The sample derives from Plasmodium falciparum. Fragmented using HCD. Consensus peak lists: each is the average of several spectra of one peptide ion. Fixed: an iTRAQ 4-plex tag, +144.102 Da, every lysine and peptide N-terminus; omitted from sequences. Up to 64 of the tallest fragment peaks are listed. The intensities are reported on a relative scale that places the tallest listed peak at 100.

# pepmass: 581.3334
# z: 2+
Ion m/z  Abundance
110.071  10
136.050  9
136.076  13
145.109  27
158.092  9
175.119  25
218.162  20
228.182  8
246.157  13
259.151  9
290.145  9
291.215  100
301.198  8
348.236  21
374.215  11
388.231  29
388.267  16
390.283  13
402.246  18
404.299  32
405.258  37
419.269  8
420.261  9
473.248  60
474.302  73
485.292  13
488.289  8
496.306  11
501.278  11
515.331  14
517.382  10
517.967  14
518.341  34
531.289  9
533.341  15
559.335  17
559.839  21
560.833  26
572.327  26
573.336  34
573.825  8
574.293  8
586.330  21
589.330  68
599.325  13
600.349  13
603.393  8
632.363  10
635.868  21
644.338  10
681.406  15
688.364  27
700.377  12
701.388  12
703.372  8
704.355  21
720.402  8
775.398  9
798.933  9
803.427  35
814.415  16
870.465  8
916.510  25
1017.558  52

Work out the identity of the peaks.
145.11 = cleaved tag, 158.09 = y1-17, 175.12 = y1, 218.16 = a1, 246.16 = b1, 474.30 = y4, 572.33 = p-18^2, 573.34 = b4, 589.33 = y5, 688.36 = b5, 704.36 = y6, 775.40 = b6, 803.43 = y7, 870.47 = b7-18, 916.51 = y8

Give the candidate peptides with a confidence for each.
1. TIVDDSIVR (prob. 99%)